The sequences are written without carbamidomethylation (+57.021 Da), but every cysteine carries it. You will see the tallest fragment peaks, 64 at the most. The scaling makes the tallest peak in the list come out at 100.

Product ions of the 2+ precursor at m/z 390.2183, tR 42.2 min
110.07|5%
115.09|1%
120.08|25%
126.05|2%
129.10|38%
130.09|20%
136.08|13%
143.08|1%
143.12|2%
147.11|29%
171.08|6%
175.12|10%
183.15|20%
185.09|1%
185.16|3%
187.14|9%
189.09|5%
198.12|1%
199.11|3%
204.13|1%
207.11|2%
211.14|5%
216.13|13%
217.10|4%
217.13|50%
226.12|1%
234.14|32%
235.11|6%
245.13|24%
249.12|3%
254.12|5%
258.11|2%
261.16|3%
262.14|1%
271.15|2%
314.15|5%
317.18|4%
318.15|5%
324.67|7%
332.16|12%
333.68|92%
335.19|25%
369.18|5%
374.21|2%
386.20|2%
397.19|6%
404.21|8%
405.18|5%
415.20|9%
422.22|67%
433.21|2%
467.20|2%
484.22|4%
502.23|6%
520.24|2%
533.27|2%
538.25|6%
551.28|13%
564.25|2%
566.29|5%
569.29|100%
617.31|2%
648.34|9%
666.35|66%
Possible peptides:
1) LPFSTSK, probability 99%
PTMs: none
Calculated monoisotopic mass: 778.4225 Da
Intensity explained: 84%
Backbone bonds with an ion: 6 of 6
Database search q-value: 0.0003
Observed mass: 778.422 Da
Residues the ladder does not order: none
Annotation: 569.29: y5 | 333.68: y6²⁺ | 422.22: y4 | 666.35: y6 | 217.13: int. PF-CO | 129.10: y1-H2O | 234.14: y2 | 147.11: y1 | 335.19: y3 | 120.08: imm F | 245.13: int. PF | 130.09: y1-NH3 | 183.15: a2 | 216.13: y2-H2O | 551.28: y5-H2O | 332.16: int. PFS | 648.34: y6-H2O | 404.21: y4-H2O | 324.67: y6-H2O²⁺ | 235.11: int. FS | 171.08: int. ST-H2O | 211.14: b2 | 314.15: int. PFS-H2O | 189.09: int. ST | 317.18: y3-H2O | 217.10: int. FS-H2O | 433.21: int. PFST | 520.24: int. PFSTS | 207.11: int. FS-CO

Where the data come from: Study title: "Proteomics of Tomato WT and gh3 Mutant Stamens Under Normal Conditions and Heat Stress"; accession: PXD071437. The sample under study is from Solanum lycopersicum. Recorded for this sample: strain: Micro-Tom; material: stamens from 10 mm floral buds. Protein cleavage by trypsin. Run on Q Exactive.